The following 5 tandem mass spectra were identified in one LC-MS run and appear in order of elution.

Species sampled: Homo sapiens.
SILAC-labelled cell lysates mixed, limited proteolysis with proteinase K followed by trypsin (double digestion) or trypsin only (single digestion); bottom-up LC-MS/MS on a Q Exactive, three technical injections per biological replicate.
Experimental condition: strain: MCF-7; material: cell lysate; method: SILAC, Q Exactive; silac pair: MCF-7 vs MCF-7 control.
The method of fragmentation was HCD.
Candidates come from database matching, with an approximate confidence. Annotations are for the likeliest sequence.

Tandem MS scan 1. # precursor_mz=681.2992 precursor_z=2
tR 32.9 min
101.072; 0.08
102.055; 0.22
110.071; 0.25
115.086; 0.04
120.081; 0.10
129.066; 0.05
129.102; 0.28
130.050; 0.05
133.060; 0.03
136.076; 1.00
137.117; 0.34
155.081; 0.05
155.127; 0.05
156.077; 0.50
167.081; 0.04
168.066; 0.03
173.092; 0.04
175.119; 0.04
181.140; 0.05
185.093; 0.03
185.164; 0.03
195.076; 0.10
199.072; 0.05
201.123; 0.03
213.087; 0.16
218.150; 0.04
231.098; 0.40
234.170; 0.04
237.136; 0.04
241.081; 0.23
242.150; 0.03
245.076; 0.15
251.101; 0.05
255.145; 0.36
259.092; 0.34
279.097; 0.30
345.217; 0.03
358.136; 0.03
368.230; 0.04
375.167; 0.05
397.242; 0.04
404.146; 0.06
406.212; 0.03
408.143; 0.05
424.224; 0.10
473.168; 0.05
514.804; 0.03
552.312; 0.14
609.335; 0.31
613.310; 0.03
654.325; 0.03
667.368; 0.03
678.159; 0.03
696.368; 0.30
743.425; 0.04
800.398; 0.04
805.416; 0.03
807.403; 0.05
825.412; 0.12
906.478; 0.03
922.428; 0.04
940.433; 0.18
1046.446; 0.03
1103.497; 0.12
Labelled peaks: 102.055 = a1+, 110.071 = immonium H, 136.076 = immonium Y, 155.081 = internal GP, 156.077 = y1+, 167.081 = internal PS-H2O, 185.093 = internal PS, 201.123 = internal SI, 231.098 = a2+, 237.136 = y2-H2O+, 241.081 = b2-H2O+, 245.076 = internal DE, 251.101 = internal YD-CO, 255.145 = y2+, 259.092 = b2+, 279.097 = internal YD, 368.230 = y3+, 397.242 = internal PSIV, 404.146 = b3-H2O+, 552.312 = y5+, 609.335 = y6+, 696.368 = y7+, 807.403 = y8-H2O+, 825.412 = y8+, 922.428 = y9-H2O+, 940.433 = y9+, 1103.497 = y10+
Suggested sequence: Q(deam)EYDESGPSIVH
ID confidence: 0.99
Also possible: none
Explained intensity: 70% | Observed mass: 1360.584 Da

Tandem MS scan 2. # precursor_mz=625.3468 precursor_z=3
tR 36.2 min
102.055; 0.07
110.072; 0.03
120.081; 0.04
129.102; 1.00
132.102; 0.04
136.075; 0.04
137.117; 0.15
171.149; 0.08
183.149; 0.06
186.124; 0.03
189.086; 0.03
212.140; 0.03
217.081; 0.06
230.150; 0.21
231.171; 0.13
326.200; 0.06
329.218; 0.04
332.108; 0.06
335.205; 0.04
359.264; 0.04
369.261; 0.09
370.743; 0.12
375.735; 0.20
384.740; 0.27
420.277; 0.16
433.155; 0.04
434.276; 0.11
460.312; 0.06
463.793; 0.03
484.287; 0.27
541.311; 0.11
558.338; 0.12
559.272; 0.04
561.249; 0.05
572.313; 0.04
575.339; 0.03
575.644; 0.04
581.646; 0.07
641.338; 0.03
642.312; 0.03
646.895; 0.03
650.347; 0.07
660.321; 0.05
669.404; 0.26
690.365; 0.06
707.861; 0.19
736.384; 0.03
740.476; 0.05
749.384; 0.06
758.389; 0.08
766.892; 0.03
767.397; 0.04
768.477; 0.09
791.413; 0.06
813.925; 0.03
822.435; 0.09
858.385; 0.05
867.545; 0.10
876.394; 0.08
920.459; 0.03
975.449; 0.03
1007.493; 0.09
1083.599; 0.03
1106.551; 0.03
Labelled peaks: 102.055 = immonium E, 132.102 = y1+, 186.124 = internal GK, 189.086 = internal SE-CO, 212.140 = internal TK-H2O, 217.081 = internal SE, 230.150 = internal TK, 231.171 = y2+, 326.200 = b6-H2O++, 329.218 = internal TKV, 332.108 = internal TN(deam)D, 335.205 = b6++, 359.264 = y3+, 369.261 = b3+, 375.735 = b7-H2O++, 384.740 = b7++, 433.155 = internal SETN(deam), 434.276 = b8++, 460.312 = y4+, 484.287 = b4+, 541.311 = b5+, 575.339 = y5+, 641.338 = b12-H2O++, 650.347 = b12++, 669.404 = b6+, 690.365 = y6+, 707.861 = b13++, 740.476 = a7+, 749.384 = b14-H2O++, 758.389 = b14++, 768.477 = b7+, 791.413 = y7+, 813.925 = b15-NH3++, 822.435 = b15++, 867.545 = b8+, 920.459 = y8+, 1007.493 = y9+, 1083.599 = b10+, 1106.551 = y10+
Suggested sequence: RIVDGKVVSETN(deam)DTKVL
ID confidence: 0.99
Also possible: none
Explained intensity: 58% | Observed mass: 1873.019 Da

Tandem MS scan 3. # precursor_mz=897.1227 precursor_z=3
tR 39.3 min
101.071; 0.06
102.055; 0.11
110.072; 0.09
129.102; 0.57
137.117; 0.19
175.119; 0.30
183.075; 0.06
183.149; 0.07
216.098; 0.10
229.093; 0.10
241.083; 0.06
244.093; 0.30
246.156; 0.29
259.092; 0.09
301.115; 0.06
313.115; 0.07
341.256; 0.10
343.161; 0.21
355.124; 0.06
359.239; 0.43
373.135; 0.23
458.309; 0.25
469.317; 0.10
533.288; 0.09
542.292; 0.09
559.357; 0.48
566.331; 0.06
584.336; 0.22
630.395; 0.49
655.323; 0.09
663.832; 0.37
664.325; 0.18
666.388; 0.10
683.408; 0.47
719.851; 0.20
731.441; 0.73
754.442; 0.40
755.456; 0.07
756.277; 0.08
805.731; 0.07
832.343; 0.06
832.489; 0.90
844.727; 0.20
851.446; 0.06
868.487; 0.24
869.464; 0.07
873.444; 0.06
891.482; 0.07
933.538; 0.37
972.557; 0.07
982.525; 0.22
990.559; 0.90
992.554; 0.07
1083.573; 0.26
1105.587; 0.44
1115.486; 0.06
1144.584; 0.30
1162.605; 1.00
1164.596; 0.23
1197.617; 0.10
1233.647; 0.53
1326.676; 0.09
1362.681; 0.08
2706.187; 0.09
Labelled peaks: 101.071 = immonium Q, 102.055 = immonium E, 175.119 = y1+, 216.098 = internal NT, 229.093 = internal NN, 241.083 = internal EE-H2O, 244.093 = internal QD, 246.156 = y2+, 259.092 = internal EE, 301.115 = internal AGDG, 341.256 = b3+, 343.161 = internal VQD, 355.124 = internal NEE-H2O, 359.239 = y3+, 373.135 = internal NEE, 458.309 = y4+, 469.317 = b4+, 533.288 = b10-H2O++, 542.292 = b10++, 559.357 = y5+, 566.331 = b5-H2O+, 584.336 = b5+, 630.395 = y6+, 655.323 = b12-NH3++, 663.832 = b12++, 666.388 = b6-NH3+, 683.408 = b6+, 719.851 = b13-NH3++, 731.441 = y7+, 754.442 = b7+, 832.489 = y8+, 868.487 = b8+, 933.538 = y9+, 972.557 = y10-H2O+, 982.525 = b9+, 990.559 = y10+, 1083.573 = b10+, 1105.587 = y11+, 1144.584 = y12-H2O+, 1162.605 = y12+, 1197.617 = b11+, 1233.647 = y13+, 1326.676 = b12+, 1362.681 = y14+
Suggested sequence: KLVQDVANNTNEEAGDGTTTATVLAR via the M+1 peak
ID confidence: 0.90
Also possible: none
Explained intensity: 83% | Observed mass: 2688.346 Da (M+1 peak)

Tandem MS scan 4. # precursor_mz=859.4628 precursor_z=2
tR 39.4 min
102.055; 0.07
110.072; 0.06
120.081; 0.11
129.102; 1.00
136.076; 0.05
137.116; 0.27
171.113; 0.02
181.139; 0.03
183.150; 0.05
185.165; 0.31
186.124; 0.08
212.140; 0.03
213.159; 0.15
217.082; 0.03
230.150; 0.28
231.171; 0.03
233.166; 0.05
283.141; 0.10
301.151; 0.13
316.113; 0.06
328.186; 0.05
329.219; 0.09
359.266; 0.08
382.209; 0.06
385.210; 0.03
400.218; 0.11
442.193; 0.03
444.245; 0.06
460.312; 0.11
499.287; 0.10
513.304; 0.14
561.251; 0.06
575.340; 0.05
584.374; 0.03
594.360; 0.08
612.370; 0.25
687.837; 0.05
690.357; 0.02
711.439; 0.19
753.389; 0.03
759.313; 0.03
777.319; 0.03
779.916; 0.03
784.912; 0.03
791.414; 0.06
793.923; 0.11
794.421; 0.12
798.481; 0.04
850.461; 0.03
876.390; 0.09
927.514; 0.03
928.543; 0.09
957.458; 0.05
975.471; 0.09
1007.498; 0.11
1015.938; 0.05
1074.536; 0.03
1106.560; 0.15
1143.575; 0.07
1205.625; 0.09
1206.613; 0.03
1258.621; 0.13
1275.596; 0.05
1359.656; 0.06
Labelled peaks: 102.055 = immonium E, 185.165 = a2+, 186.124 = internal GK, 212.140 = internal TK-H2O, 213.159 = b2+, 217.082 = internal SE, 230.150 = internal TK, 231.171 = y2+, 301.151 = internal DGK, 328.186 = b3+, 329.219 = internal TKV, 359.266 = y3+, 385.210 = b4+, 400.218 = internal VDGK, 444.245 = internal DTKV, 460.312 = y4+, 513.304 = b5+, 575.340 = y5+, 584.374 = a6+, 594.360 = b6-H2O+, 612.370 = b6+, 690.357 = y6+, 711.439 = b7+, 753.389 = y14++, 784.912 = b15-H2O++, 791.414 = y7+, 793.923 = b15++, 794.421 = y15-NH3++, 798.481 = b8+, 850.461 = precursor-H2O++, 927.514 = b9+, 1007.498 = y9+, 1106.560 = y10+, 1143.575 = b11+, 1205.625 = y11+, 1258.621 = b12+, 1359.656 = b13+
Suggested sequence: IVDGKVVSETN(deam)DTKVL
ID confidence: 0.99
Also possible: none
Explained intensity: 56% | Observed mass: 1716.911 Da

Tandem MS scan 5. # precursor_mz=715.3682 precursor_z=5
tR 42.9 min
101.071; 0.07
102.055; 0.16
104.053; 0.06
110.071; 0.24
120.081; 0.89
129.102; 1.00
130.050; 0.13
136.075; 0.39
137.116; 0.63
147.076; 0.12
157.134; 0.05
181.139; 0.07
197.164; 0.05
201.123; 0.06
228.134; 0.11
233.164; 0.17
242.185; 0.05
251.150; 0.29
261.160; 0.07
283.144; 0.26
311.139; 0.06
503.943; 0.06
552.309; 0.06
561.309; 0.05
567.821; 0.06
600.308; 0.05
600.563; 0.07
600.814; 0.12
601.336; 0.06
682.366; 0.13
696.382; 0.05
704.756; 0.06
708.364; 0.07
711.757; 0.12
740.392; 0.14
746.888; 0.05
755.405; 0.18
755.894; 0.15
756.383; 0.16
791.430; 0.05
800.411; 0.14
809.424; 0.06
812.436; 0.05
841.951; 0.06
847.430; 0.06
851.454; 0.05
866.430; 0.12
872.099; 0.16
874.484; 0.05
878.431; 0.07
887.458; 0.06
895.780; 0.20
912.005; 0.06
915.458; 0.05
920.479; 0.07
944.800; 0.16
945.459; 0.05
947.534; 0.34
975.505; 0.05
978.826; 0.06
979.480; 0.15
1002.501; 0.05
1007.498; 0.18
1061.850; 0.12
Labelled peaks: 101.071 = immonium Q, 102.055 = immonium E, 104.053 = immonium M, 120.081 = immonium F, 130.050 = y1-NH3+, 136.075 = immonium Y, 147.076 = y1+, 242.185 = b2+, 503.943 = y12+++, 552.309 = b4+, 561.309 = y14+++, 567.821 = y9++, 711.757 = precursor-NH3^5, 740.392 = b6+, 746.888 = y12-NH3++, 755.405 = y12++, 872.099 = y22+++, 887.458 = b7+, 895.780 = y23+++, 944.800 = y24+++, 1007.498 = y26+++, 1061.850 = y27+++
Suggested sequence: KLFYSTFATDDRKEGMTAFVEKRKANFKDQ via the M+1 peak
ID confidence: 0.85
Also possible: KLFYSTFATDDRKEGMTAFVEKRKAN(deam)FKDQ, probability 0.05
Explained intensity: 38% | Observed mass: 3571.805 Da (M+1 peak)